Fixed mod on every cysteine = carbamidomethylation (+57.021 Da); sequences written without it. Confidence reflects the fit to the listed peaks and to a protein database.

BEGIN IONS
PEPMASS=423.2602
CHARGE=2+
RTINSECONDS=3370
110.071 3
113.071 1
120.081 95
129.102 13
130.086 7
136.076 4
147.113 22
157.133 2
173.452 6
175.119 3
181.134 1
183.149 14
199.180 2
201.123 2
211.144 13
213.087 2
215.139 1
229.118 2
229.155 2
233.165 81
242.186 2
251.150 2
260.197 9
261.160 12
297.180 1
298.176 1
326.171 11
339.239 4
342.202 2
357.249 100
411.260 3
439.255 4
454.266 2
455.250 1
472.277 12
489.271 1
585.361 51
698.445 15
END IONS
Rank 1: FILDPLK
How sure: 99%
PTMs: none
Calculated monoisotopic mass: 844.5058 Da
Error: +0.0 ppm
Bonds covered: 6 of 6
Observed mass: 844.506 Da
Order taken from the database: none
Annotation:
120.081 imm. F
129.102 y1-H2O
130.086 y1-NH3
147.113 y1
183.149 internal PL-CO
201.123 internal LD-CO
211.144 internal PL
213.087 internal DP
229.118 internal LD
233.165 a2
242.186 y2-H2O
260.197 y2
261.160 b2
326.171 internal LDP
339.239 y3-H2O
342.202 internal ILD
357.249 y3
439.255 internal ILDP
454.266 y4-H2O
455.250 y4-NH3
472.277 y4
489.271 b4
585.361 y5
698.445 y6

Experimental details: Species listed for the study: Sulfurospirillum multivorans and Sulfurospirillum cavolei NBRC 109482. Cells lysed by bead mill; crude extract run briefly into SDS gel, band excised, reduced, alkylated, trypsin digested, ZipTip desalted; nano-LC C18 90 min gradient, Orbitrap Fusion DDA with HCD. Experimental condition: material: cells; extract: crude extract, short SDS gel cleanup. The proteins had been digested by trypsin. Acquisition: HCD on Orbitrap Fusion.